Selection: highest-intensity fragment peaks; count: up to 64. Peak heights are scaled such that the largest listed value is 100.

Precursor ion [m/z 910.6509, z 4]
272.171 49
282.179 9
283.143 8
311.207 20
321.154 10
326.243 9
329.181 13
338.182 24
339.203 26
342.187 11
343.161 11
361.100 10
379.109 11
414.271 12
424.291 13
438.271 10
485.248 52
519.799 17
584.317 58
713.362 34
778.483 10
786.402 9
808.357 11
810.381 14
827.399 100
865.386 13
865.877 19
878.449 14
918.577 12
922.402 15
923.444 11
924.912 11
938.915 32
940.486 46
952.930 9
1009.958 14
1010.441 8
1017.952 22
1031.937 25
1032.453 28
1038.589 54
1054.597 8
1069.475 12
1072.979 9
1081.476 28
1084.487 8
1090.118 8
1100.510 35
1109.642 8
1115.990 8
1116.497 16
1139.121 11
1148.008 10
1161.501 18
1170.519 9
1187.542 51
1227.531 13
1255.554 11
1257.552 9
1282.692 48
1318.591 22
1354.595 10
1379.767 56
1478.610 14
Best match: ASTQSFWPVSHRDDDFWVC[Carbamidomethyl]MSC[Carbamidomethyl]LNEVFYR
Confidence: confident
Other candidates: none found
Calculated mass: 3638.5806 Da
Precursor error: -1.7 ppm
Protein's organism: Nitrospira moscoviensis
Precursor neutral mass: 3638.574 Da
Order not fixed by the main ion series: A1-W7, P8-D15, Y28-R29
Identified fragments: 321.154 = y2-NH3; 338.182 = y2; 343.161 = int(NEV); 361.100 = int(C[Carbamidomethyl]MS-H2O); 379.109 = int(C[Carbamidomethyl]MS); 485.248 = y3; 584.317 = y4; 713.362 = y5; 808.357 = b7; 810.381 = y6-NH3; 827.399 = y6; 865.386 = b15++; 923.444 = y7-NH3; 938.915 = b16++; 940.486 = y7; 1031.937 = b17++; 1072.979 = b18-NH3++; 1081.476 = b18++; 1100.510 = y8; 1161.501 = b19++; 1170.519 = y9-NH3; 1187.542 = y9; 1318.591 = y10; 1478.610 = y11

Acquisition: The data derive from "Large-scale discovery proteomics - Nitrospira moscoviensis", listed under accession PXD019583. Material from Nitrospira moscoviensis was analysed. Sample details: run type: fraction series; strain: M-1; genome: NZ_CP011801.1; material: cells; medium: NOB mineral salts medium with nitrite; setting: membrane bioreactor, steady state; extract: soluble protein fraction, high pH reversed-phase fractionated; fraction: high pH fraction 8. Digestion: trypsin. Instrument: Q Exactive.